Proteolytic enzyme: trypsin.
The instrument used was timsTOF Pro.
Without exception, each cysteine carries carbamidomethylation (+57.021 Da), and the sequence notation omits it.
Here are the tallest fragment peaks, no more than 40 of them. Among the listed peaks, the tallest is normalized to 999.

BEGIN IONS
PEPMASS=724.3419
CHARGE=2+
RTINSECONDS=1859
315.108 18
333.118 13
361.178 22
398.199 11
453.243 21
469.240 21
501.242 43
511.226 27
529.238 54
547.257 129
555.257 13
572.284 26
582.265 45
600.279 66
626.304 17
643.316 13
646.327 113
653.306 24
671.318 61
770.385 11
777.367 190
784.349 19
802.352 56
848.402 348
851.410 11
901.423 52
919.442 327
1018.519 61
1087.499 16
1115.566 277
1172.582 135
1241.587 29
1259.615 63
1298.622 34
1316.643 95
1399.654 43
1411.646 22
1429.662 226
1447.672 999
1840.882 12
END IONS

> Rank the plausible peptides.
MGSGPVAAMVWEGR
Confidence: very strong, 99%

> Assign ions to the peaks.
y3 (361.178), y4 (547.257), y5 (646.327), y6 (777.367), y7 (848.402), y8 (919.442), y9 (1018.519), y10 (1115.566), y11 (1172.582), y12 (1259.615), y13 (1316.643), b4 (333.118), b6 (529.238), b7 (600.279), b8 (671.318), b9 (802.352), b10 (901.423), b11 (1087.499), y9-NH3++ (501.242), y12-H2O (1241.587), y13-H2O (1298.622), b4-H2O (315.108), b6-H2O (511.226), b7-H2O (582.265), b8-H2O (653.306), b9-H2O (784.349), a7 (572.284), a8 (643.316), precursor (1447.672)